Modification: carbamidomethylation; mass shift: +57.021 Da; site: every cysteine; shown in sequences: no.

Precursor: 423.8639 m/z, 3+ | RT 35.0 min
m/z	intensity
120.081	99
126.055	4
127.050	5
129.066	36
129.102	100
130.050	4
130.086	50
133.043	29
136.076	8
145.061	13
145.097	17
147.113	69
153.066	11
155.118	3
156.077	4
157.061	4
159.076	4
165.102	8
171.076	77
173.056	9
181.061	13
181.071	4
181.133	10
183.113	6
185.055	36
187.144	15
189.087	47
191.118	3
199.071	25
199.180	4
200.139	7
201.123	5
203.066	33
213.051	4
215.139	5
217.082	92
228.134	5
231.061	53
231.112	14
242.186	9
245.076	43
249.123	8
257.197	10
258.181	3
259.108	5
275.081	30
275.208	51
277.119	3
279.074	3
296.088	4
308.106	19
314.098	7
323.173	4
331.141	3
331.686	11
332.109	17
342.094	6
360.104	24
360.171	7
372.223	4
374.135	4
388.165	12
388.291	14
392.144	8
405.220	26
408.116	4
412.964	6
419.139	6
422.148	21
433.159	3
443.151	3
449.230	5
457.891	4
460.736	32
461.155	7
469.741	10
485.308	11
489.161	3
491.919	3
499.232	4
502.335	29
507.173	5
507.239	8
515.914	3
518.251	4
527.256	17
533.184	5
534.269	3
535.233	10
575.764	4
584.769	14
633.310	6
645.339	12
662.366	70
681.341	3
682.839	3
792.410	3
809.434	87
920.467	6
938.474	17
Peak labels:
y1-H2O+ 129.102
imm F 120.081
b2+ 217.082
y6+ 809.434
y5+ 662.366
y1+ 147.113
internal DD 231.061
y2+ 275.208
y1-NH3+ 130.086
a2+ 189.087
internal DE 245.076
internal DD-CO 203.066
y7-H2O++ 460.736
internal CN 275.081
y4+ 502.335
imm C(cam) 133.043
y6++ 405.220
b2-H2O+ 199.071
internal DDE 360.104
internal FCN 422.148
internal FC 308.106
b3+ 332.109
y8++ 527.256
y7+ 938.474
y3+ 388.291
y9++ 584.769
y5-NH3+ 645.339
internal CNI 388.165
y5++ 331.686
y4-NH3+ 485.308
internal FCNI 535.233
y7++ 469.741
y2-H2O+ 257.197
internal IK 242.186
internal DEF 392.144
internal EF-CO 249.123
internal NI-CO 200.139
b3-H2O+ 314.098
b4+ 461.155
y7-H2O+ 920.467
internal DDE-H2O 342.094
internal EF-H2O 259.108
internal NI 228.134
internal DDEF 507.173
y8-H2O++ 518.251
internal DEF-H2O 374.135
y5-NH3++ 323.173
y9-H2O++ 575.764
y6-NH3+ 792.410
internal EF 277.119
a4+ 433.159
y2-NH3+ 258.181
Leading candidate: TDDEFCNIKK 0.99
PTMs: only the fixed ones; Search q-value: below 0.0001; From protein: Mediator of RNA polymerase II transcription subunit 17 (LOC113497471, A0A7E5VWX9); Protein positions: 50-59; Species: Trichoplusia ni; Precursor neutral mass: 1268.570 Da

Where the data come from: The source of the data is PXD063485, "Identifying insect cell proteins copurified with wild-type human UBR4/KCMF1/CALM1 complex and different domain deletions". The sample derives from Trichoplusia ni. Sample conditions: strain: High Five cells; material: purified recombinant human UBR4/KCMF1/CALM1 complex with copurified insect proteins; extract: HisTrap affinity and size-exclusion purification. The proteins had been digested by trypsin. Instrument: Orbitrap Exploris 480, HCD.